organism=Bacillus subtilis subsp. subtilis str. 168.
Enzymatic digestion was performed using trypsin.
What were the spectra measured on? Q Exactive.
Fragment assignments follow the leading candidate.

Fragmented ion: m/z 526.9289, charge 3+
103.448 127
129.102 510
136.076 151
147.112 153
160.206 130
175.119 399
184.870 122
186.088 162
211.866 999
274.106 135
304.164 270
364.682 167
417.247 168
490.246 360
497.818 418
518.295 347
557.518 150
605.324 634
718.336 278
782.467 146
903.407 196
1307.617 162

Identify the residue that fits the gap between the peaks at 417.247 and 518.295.
Spacing 101.048 -> threonine (T), residue mass 101.048.

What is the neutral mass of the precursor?
1577.765 Da [(m/z − 1.00728) × 3].

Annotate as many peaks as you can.
ion	m/z
y1	175.119
internal-AN	186.088
y2	304.164
y3	417.247
b4	490.246
y4	518.295
y5	605.324
b6	718.336
b8	903.407

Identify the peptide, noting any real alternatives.
MRTTPMANASTIER (prob. 0.99)